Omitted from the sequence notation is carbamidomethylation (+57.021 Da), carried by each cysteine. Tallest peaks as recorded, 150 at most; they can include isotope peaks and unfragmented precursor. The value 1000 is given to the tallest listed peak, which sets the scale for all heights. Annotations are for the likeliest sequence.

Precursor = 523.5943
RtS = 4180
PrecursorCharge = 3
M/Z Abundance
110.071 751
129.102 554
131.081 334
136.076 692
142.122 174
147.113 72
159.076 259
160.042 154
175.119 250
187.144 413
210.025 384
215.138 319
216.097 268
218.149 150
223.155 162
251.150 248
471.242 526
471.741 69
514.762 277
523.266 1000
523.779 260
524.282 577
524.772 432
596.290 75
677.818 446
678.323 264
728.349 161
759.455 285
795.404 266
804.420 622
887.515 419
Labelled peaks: 175.119 y1 +R; 804.420 y8; 471.242 y9²⁺ +H; 514.762 y10²⁺ +S; 596.290 y11²⁺ +Y; 677.818 y12²⁺ +Y; 728.349 y13²⁺ +T; 215.138 b2 +LT; 187.144 a2; 110.071 H immonium; 136.076 Y immonium; 471.741 y9²⁺ isotope; 678.323 y12²⁺ isotope
Suggested sequence: LTYYSHGEVAATTR
Chance of being right: 0.99
Elemental formula: C69H105N19O23; Monoisotopic mass: 1567.7631 Da; Mass error: -1.3 ppm; Intensity explained: 45%; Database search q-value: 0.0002; From protein: AMP nucleosidase (amn, Q88DP5); Measured neutral mass: 1567.761 Da; Stretches of unproven order: G7-T13

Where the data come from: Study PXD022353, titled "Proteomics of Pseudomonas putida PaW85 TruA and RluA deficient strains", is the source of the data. The origin of the sample is Pseudomonas putida KT2440. Digestion was done with trypsin. The measurements were made on LTQ Orbitrap XL.